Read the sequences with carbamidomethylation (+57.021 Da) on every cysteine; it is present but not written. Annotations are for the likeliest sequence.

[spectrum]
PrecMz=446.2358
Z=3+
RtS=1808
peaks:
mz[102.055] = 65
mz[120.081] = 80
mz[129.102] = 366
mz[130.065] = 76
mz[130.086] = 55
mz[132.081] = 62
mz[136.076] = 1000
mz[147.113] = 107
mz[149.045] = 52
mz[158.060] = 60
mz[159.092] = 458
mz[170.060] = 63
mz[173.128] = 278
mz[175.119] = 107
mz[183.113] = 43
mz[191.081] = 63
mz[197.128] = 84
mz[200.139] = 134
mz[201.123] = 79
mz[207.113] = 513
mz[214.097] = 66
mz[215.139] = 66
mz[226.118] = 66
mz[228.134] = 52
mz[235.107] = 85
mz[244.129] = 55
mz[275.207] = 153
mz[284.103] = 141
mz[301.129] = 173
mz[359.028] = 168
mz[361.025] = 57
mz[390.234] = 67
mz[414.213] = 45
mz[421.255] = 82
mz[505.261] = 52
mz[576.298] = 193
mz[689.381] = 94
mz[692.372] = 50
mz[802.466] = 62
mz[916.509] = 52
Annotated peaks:
m/z 147.113: y1+ +K
m/z 275.207: y2+ +K
m/z 390.234: y3+ +D
m/z 505.261: y4+ +D
m/z 576.298: y5+ +A
m/z 689.381: y6+ +L
m/z 802.466: y7+ +L
m/z 916.509: y8+ +N
m/z 235.107: b2+ +AY
m/z 129.102: y1-H2O+
m/z 130.086: y1-NH3+
m/z 244.129: y4-H2O++
m/z 207.113: a2+
m/z 200.139: int NL-CO
m/z 228.134: int NL
m/z 301.129: int WN
m/z 414.213: int WNL
m/z 136.076: immonium Y
m/z 159.092: immonium W
Peptide: AYWNLLADDKK (99%)
Share of listed intensity explained: 67%
Bond coverage: 9 of 10
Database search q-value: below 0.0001
Source protein: dTDP-glucose 4,6-dehydratase (rmlB, B6EPD7)
Precursor neutral mass: 1335.686 Da
Stretches of unproven order: A1-Y2

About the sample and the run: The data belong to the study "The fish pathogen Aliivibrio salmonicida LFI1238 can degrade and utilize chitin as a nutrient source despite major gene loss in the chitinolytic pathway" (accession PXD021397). Species: Aliivibrio salmonicida LFI1238. Recorded for this sample: strain: LFI1238; medium: minimal medium with 1% beta-chitin as sole carbon source; time: mid-exponential phase. Proteins were digested with trypsin. Precursors were fragmented using HCD; instrument: Q Exactive.